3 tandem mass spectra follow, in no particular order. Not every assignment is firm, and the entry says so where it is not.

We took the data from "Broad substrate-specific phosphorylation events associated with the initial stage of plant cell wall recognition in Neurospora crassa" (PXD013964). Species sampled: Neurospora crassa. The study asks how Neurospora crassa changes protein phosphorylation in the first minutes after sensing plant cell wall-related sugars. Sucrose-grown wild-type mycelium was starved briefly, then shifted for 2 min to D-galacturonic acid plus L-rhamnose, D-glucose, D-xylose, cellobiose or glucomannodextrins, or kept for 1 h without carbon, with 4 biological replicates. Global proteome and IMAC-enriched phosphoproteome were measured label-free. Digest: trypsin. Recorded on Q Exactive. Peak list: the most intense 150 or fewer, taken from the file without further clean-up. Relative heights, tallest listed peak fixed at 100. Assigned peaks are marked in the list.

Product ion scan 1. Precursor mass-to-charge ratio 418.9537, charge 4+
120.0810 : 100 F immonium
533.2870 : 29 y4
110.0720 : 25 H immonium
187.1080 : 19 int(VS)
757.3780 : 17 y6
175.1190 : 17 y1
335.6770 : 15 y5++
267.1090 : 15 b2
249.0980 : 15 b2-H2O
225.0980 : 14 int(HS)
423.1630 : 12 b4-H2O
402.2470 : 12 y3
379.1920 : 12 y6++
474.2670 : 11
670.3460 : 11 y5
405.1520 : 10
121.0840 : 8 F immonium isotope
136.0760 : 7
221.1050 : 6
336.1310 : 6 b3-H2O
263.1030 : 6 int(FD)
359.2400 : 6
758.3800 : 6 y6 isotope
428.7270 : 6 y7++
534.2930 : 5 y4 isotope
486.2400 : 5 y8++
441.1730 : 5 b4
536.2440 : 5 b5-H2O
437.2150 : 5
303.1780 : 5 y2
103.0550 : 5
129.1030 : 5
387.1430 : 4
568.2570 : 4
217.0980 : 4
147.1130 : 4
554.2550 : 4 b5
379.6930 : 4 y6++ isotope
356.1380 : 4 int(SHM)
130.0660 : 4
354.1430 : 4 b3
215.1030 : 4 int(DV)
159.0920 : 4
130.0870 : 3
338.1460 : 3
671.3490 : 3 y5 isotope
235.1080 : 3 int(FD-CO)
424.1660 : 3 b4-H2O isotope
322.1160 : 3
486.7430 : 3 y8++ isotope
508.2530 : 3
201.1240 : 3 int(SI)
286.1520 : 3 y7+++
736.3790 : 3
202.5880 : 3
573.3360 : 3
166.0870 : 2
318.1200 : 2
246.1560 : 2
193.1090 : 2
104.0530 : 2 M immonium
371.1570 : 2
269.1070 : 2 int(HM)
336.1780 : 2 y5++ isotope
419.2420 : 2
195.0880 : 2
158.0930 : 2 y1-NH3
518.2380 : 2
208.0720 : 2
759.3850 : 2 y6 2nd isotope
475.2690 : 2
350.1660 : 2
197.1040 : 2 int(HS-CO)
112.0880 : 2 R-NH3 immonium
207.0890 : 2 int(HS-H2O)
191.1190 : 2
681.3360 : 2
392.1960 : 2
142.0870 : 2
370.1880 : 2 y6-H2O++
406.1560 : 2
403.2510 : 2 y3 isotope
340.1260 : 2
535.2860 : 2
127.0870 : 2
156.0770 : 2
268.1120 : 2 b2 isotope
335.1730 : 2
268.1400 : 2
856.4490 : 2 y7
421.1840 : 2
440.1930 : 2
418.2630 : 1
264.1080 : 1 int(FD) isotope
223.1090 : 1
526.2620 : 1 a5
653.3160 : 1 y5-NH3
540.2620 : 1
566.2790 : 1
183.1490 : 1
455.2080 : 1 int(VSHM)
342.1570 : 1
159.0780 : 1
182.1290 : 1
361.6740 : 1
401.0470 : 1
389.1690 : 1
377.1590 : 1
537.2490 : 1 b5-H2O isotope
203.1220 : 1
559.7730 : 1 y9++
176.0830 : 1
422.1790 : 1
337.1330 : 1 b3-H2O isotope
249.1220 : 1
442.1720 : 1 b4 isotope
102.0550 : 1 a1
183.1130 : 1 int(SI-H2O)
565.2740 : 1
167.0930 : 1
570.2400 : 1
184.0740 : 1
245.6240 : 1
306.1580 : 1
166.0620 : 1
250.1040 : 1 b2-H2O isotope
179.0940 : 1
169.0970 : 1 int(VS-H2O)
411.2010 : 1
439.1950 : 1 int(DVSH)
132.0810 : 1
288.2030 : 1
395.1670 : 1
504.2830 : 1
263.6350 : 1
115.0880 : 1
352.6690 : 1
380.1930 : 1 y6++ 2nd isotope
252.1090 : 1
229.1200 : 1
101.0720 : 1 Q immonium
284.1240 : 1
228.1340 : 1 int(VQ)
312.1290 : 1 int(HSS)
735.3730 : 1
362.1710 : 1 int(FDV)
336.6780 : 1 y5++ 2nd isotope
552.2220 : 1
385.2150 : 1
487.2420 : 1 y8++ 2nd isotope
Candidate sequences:
- EHSSIFDVSHMVQR at M+1 (prob. 99%)

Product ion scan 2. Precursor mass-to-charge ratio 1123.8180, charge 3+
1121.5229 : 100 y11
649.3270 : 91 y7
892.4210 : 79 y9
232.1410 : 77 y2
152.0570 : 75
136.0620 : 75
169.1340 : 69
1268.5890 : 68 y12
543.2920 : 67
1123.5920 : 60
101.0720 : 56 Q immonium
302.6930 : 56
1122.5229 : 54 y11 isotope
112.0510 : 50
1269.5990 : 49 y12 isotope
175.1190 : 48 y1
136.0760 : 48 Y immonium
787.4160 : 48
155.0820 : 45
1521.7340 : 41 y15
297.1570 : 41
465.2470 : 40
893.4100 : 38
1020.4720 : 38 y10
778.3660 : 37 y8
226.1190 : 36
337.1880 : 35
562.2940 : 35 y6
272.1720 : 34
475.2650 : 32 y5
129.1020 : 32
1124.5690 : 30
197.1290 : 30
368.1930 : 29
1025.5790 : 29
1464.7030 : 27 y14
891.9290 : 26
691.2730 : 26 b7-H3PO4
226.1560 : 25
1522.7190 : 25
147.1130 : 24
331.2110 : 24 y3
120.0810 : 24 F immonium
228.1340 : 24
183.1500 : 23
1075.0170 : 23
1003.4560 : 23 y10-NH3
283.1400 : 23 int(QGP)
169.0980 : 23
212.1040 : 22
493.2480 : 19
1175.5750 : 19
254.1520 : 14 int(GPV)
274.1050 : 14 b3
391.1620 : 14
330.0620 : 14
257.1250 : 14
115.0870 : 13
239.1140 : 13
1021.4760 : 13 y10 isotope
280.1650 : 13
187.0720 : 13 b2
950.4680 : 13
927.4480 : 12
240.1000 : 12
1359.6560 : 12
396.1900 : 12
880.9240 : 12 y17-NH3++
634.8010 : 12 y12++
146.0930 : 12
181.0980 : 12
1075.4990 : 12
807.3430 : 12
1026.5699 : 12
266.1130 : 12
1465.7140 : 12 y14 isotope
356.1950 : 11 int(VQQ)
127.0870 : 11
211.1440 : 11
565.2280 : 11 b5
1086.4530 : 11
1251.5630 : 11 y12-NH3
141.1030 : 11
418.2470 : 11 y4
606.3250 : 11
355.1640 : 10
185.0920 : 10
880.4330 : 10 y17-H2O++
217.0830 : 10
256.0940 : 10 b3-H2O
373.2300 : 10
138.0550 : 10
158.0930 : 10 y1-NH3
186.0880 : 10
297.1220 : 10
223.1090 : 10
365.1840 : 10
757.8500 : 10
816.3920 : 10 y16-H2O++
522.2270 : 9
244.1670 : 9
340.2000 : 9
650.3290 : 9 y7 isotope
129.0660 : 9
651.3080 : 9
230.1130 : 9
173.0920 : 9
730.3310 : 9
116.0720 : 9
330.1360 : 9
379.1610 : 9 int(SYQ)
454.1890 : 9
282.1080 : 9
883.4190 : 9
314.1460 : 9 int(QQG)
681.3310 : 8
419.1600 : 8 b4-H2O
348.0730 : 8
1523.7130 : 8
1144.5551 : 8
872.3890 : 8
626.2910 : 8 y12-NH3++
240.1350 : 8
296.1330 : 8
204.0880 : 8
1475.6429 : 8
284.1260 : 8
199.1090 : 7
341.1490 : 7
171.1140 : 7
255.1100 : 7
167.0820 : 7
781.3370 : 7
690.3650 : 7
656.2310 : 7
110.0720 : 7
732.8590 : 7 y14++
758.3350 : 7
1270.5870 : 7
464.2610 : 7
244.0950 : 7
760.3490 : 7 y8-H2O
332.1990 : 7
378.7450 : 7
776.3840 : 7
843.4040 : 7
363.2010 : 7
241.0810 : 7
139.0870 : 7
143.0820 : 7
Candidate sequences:
- ADSYQGS(ph)PTQS(ph)PIVQQGPVFTQNESSGSVGR at M+1 (prob. 85%)
- ADSYQGS(ph)PT(ph)QSPIVQQGPVFTQNESSGSVGR at M+1 (prob. 10%)
These differ only in where the modification sits.

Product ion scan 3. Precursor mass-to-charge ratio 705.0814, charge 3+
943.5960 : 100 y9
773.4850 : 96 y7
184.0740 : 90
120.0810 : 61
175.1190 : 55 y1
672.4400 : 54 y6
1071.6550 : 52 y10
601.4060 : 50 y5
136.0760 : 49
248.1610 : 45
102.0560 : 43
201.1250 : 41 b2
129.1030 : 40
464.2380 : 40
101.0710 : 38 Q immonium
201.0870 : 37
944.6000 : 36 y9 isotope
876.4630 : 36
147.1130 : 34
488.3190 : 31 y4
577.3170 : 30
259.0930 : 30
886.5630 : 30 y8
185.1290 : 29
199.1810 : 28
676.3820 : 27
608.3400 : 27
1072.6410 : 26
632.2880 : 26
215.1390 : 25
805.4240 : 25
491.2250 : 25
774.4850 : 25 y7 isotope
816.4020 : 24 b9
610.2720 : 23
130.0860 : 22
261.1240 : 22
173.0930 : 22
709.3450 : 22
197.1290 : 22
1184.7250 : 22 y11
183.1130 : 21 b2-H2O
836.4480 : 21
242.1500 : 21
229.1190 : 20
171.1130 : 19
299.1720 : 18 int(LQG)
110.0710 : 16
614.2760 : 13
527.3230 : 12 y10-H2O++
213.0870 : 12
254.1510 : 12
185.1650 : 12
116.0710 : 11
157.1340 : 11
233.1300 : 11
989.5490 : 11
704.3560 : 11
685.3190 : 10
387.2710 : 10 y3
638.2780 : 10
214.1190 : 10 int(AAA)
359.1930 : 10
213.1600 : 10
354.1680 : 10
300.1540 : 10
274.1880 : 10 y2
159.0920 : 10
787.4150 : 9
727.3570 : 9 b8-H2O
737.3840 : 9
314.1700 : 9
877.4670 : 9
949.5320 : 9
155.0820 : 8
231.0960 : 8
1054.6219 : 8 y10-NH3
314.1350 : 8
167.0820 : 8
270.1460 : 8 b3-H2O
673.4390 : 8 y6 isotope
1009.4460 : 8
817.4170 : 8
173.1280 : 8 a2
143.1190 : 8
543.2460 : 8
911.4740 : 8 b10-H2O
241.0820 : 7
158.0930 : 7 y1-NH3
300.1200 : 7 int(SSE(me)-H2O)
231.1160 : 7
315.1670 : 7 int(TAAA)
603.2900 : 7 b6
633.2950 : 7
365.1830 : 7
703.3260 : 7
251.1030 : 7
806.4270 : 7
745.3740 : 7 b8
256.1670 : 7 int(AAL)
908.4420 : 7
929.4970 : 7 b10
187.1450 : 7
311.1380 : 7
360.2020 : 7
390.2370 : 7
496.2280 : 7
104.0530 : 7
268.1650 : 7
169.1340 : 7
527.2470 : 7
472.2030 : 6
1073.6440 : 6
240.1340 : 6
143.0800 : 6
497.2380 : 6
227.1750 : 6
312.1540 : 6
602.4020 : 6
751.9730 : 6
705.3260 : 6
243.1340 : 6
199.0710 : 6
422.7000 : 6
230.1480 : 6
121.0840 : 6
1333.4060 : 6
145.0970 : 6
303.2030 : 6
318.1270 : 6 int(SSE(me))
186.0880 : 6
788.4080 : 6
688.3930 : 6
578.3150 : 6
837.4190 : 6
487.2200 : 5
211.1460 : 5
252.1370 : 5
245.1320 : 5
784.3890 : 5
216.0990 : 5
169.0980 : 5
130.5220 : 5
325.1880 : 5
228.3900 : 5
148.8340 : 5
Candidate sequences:
- ISSE(me)TAAAALLQGLTALTLVR (prob. 80%)